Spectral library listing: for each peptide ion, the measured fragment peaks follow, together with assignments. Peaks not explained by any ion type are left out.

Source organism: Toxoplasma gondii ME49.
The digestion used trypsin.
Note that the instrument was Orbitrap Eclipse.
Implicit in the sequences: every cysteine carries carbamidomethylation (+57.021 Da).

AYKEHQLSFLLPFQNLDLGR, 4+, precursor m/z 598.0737
120.081 35 immonium F
136.075 19 immonium Y
175.119 16 y1
207.113 30 a2
217.134 37 int PF-CO
228.135 9 int NL
232.141 13 y2
235.108 18 b2
245.128 19 int PF
345.225 70 y3
373.188 26 int PFQ
460.253 76 y4
487.233 9 int PFQN
521.770 18 y9-NH3++
530.284 16 y9++
543.775 16 b9-H2O++
552.779 38 b9++
573.337 39 y5
600.317 21 b10-H2O++
609.321 79 b10++
657.355 13 b11-NH3++
665.864 60 b11++
670.355 20 y6-NH3
687.380 100 y6
714.388 13 b12++
798.413 45 y7-NH3
815.440 52 y7
870.453 14 b7
945.478 11 y8-NH3
962.507 19 y8
1042.530 16 y9-NH3
1059.567 12 y9
1104.554 17 b9
1217.636 24 b10
1330.722 24 b11
Confidence: confident, 99%

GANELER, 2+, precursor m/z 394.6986
84.044 9 immonium E-H2O
86.096 90 immonium L/I
87.055 16 immonium N
101.071 36 a2
102.055 12 immonium E
112.087 15 immonium R-NH3
129.065 22 b2
158.092 14 y1-NH3
175.119 100 y1
244.092 6 int NE
304.162 76 y2
417.247 31 y3
546.289 20 y4
643.303 28 y5-NH3
660.334 44 y5
Confidence: confident, 99%

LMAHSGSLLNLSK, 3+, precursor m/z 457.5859
110.071 86 immonium H
129.102 78 y1-H2O
130.085 52 y1-NH3
147.112 65 y1
217.137 38 a2
234.144 75 y2
340.143 25 int MAH
347.230 28 y3
444.247 19 y4-NH3
461.272 63 y4
519.291 35 y10-H2O++
528.295 53 y10++
563.819 21 y11++
574.356 45 y5
629.331 26 y12++
666.304 65 b7-H2O
684.313 40 b7
779.389 25 b8-H2O
797.399 38 b8
831.496 42 y8
918.525 100 y9
Confidence: confident, 99%